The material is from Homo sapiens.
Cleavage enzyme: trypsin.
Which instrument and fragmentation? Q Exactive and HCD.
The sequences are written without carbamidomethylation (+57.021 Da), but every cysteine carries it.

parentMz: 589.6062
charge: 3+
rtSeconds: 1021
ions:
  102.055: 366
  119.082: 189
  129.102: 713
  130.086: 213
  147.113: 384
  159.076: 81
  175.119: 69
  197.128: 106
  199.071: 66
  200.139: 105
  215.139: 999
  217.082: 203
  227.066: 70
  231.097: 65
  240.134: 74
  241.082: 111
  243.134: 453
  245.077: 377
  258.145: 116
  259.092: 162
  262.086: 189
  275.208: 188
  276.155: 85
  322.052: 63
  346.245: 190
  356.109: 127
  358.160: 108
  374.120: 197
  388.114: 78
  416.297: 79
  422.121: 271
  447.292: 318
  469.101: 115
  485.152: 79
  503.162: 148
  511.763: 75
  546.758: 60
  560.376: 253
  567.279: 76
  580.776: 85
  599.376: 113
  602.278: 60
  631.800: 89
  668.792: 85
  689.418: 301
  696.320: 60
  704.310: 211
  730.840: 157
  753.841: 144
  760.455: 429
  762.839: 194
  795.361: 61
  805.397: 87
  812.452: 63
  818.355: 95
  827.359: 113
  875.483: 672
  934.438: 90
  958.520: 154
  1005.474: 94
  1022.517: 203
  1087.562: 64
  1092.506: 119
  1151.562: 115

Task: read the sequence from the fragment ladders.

The precursor's neutral mass is 1765.797 Da, given m/z 589.6062 and charge 3+.

The y ladder begins at 19.018 (water plus a proton) and is read from the C-terminus:
y1 147.113: +128.095 = K
y2 275.208: +128.095 = K
y3 346.245: +71.037 = A
y4 447.292: +101.047 = T
y5 560.376: +113.084 = L/I
y6 689.418: +129.042 = E
y7 760.455: +71.037 = A
y8 875.483: +115.028 = maybe D
y9 1022.517: +147.034 = M(+15.99)
y10 1151.562: +129.045 = E
Last y ion to MH+: 615.24 = a gap, not read here

b fragments, read from the N-terminus, starting with one proton (1.007):
b2 243.134: +242.127 = a gap that may be E + L/I, or K + N (this step gives no order)
b3 358.160: +115.026 = D

Joining the ladders at b 358.160 and y 1151.562: 258.09 = maybe E + E

From these steps alone: <gap 242.127>D<gap 258.09>EM[Oxidation]<gap 115.028>AELTAKK. Leu and Ile weigh the same, so both are written L.

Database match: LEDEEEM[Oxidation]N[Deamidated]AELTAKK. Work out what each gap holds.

LE weighs 242.127, for the gap of 242.127.
EE weighs 258.085, for the gap of 258.09.
N[Deamidated] weighs 115.027, for the gap of 115.028.
Calculated mass 1765.793 Da; observed 1765.797 Da.

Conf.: 99%
Annotated peaks: E immonium 102.06 | y1-H2O 129.10 | y1-NH3 130.09 | y1 147.11 | internal AK 200.14 | a2 215.14 | internal ED-CO 217.08 | internal ED-H2O 227.07 | internal EE-CO 231.10 | internal EE-H2O 241.08 | b2 243.13 | internal ED 245.08 | internal EE 259.09 | y2 275.21 | y3 346.25 | internal EDE-H2O 356.11 | b3 358.16 | internal EDE 374.12 | y4 447.29 | internal EDEE 503.16 | y9 2+ 511.76 | y5 560.38 | y10-H2O 2+ 567.28 | y11-H2O 2+ 631.80 | y6 689.42 | y12-H2O 2+ 696.32 | y13-CH4SO 2+ 730.84 | y13-H2O 2+ 753.84 | y7 760.46 | y13 2+ 762.84 | y14-CH4SO 2+ 795.36 | y14-H2O 2+ 818.36 | y14 2+ 827.36 | y8 875.48 | y9-CH4SO 958.52 | y9 1022.52 | y10-CH4SO 1087.56 | y10 1151.56